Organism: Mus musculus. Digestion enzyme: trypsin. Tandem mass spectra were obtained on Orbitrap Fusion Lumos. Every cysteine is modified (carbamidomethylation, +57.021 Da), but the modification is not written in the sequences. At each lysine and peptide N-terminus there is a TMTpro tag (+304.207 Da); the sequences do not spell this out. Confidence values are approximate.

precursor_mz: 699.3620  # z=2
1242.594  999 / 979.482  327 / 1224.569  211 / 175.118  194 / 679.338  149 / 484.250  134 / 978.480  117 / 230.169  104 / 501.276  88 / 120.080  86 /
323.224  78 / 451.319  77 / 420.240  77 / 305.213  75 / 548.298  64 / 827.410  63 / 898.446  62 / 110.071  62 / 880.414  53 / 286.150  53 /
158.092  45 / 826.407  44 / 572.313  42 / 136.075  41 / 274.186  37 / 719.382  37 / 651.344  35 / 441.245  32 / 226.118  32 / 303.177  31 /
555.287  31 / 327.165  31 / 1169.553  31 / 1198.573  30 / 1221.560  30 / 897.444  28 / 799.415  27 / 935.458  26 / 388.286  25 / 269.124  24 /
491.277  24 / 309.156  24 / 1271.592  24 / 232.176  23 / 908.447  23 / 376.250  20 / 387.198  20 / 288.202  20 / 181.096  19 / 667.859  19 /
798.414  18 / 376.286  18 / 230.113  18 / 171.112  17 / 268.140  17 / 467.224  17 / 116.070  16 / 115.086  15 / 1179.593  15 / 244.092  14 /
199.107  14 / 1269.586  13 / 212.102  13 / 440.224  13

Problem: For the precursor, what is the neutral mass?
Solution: Neutral mass: 1396.709 Da; formula: (m/z − 1.00728) × 2.

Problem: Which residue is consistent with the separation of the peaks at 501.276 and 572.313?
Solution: Here the gap is 71.037, a match for alanine (A) with its residue mass of 71.037.

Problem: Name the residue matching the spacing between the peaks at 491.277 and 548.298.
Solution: The gap amounts to 57.021; the matching residue is glycine (G) at residue mass 57.021.

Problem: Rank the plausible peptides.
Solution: {"DAGMFAPTQR": "99%"}

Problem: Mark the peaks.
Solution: 120.08 [imm(F)]; 158.09 [y1-NH3]; 175.12 [y1]; 286.15 [y2-NH3]; 303.18 [y2]; 305.21 [whole tag]; 309.16 [PTQ-H2O internal]; 327.17 [PTQ internal]; 387.20 [y3-NH3]; 420.24 [b1]; 484.25 [y4-NH3]; 491.28 [b2]; 501.28 [y4]; 548.30 [b3]; 555.29 [y5-NH3]; 572.31 [y5]; 651.34 [a4]; 679.34 [b4]; 719.38 [y6]; 798.41 [a5]; 826.41 [b5]; 897.44 [b6]; 978.48 [y9]